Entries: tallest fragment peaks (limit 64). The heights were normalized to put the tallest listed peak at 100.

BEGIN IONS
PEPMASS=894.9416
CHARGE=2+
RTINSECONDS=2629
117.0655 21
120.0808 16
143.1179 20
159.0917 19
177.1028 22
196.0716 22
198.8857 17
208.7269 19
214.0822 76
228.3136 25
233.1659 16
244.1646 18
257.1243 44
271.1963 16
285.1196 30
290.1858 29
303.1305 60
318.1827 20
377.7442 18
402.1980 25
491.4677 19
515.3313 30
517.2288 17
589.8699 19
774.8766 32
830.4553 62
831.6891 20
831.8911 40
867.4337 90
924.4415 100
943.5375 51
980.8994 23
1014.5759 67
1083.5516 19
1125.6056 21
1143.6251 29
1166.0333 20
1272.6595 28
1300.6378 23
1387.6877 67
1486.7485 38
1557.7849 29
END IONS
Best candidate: [Carbamidomethyl]-SSAVDEEALWEQLVR (prob. 75%); alternatively another sequence or form (prob. 25%)
Peak assignments:
117.07,a1
159.09,imm W
214.08,b2-H2O
285.12,b3-H2O
303.13,b3
402.20,b4
515.33,y4
517.23,b5
830.46,y6
943.54,y7
1014.58,y8
1125.61,y9-H2O
1143.63,y9
1272.66,y10
1387.69,y11
1486.75,y12
1557.78,y13

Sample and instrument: Proteolysis: trypsin. Data were collected on Q Exactive.